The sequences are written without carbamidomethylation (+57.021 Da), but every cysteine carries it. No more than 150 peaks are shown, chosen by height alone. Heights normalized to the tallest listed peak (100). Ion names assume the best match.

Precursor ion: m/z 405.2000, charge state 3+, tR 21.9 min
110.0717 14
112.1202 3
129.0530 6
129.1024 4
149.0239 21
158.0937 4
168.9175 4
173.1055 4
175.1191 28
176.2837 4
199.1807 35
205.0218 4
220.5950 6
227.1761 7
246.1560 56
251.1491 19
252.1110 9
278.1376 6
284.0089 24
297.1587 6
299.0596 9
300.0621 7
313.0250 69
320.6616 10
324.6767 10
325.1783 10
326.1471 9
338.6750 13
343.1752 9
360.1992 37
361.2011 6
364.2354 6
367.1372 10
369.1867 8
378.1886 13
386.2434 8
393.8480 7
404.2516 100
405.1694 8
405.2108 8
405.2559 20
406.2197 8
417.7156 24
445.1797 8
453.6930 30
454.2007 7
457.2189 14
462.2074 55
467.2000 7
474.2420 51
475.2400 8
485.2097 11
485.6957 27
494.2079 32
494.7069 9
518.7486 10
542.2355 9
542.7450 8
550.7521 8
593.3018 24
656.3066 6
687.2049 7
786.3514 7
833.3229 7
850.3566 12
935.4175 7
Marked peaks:
| m/z | ion |
|---|---|
| 175.1191 | y1 |
| 246.1560 | y2 |
| 360.1992 | y3 |
| 474.2420 | y4 |
| 850.3566 | y7 |
| 494.2079 | y8^2 |
| 550.7521 | y9^2 |
| 227.1761 | b2 |
| 364.2354 | b3 |
| 593.3018 | b5 |
| 297.1587 | b5^2 |
| 158.0937 | y1-17 |
| 343.1752 | y3-17 |
| 457.2189 | y4-17 |
| 786.3514 | y7-64 |
| 833.3229 | y7-17 |
| 462.2074 | y8-64^2 |
| 485.2097 | y8-18^2 |
| 485.6957 | y8-17^2 |
| 518.7486 | y9-64^2 |
| 542.2355 | y9-17^2 |
| 199.1807 | a2 |
| 251.1491 | int. LH |
| 252.1110 | int. HN |
| 367.1372 | int. HND |
| 110.0717 | imm. H |
| 361.2011 | y3 13C |
| 494.7069 | y8^2 13C |
Possible peptides: {"LLHNDM(ox)NNAR": "90%"}
Mods: oxidation on M6; Explained intensity: 50%; Protein: COP9 signalosome complex subunit 8 (COPS8, Q99627); Measured neutral mass: 1212.578 Da; Stretches of unproven order: N4-D5

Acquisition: Species of origin: Homo sapiens. Fragmentation method: HCD.